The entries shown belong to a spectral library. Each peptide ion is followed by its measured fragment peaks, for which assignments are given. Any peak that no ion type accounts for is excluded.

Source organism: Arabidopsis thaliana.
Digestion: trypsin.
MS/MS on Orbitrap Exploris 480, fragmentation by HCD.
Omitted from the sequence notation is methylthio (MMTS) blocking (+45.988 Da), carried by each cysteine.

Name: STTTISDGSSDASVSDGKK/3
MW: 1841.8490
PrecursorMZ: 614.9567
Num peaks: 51
129.103 21 y1-H2O
130.087 19 y1-NH3
147.113 15 y1
157.061 11 int(SS-H2O)
159.077 8 int(AS)
161.093 66 a2
171.077 36 b2-H2O
175.072 10 int(SS)
175.108 24 int(TT-CO)
185.093 36 int(TT-H2O)
186.124 11 int(GK)
187.145 56 int(TI-CO)
189.088 59 b2
201.124 10 int(IS)
203.067 25 int(SD)
203.103 34 int(TT)
215.140 16 int(TI)
260.088 14 int(SDG)
272.125 35 b3-H2O
274.104 6 int(SDA)
332.230 37 y3
347.120 11 int(SDGS)
360.699 7 y7(2+)
373.173 45 b4-H2O
391.183 7 b4
396.218 8 y8(2+)
447.257 15 y4
486.257 9 b5-H2O
497.248 11 y10(2+)
534.290 75 y5
540.763 7 y11(2+)
569.274 32 y12(2+)
617.783 7 y13-H2O(2+)
626.788 23 y13(2+)
633.358 39 y6
661.298 20 y14-H2O(2+)
670.304 100 y14(2+)
717.839 6 y15-H2O(2+)
720.390 81 y7
726.846 39 y15(2+)
777.370 17 y16(2+)
791.428 59 y8
827.894 19 y17(2+)
906.455 47 y9
975.478 6 y10-H2O
993.487 55 y10
1080.519 22 y11
1137.541 46 y12
1252.568 29 y13
1321.588 11 y14-H2O
1339.601 69 y14
Confidence: 99%

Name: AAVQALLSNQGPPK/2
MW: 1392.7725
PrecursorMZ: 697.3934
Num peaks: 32
129.103 41 y1-H2O
143.082 23 b2
143.118 7 int(AV-CO)
147.114 6 y1
155.082 7 int(GP)
171.114 8 int(AV)
172.109 7 int(QA-CO)
200.104 19 int(QA)
201.124 9 int(LS)
228.135 35 int(VQ)
242.151 25 b3
244.167 15 y2
299.172 27 int(AVQ)
313.188 16 int(QAL)
341.219 63 y3
370.209 19 b4
398.241 38 y4
424.220 6 b5-NH3
441.247 25 b5
509.272 7 y5-NH3
526.299 9 y5
554.333 12 b6
567.819 21 y11-H2O(2+)
640.343 22 y6
710.352 10 y7-NH3
727.376 83 y7
840.460 100 y8
953.544 83 y9
1007.557 8 y10-NH3
1024.582 84 y10
1135.612 27 y11-NH3
1152.643 26 y11
Confidence: 99%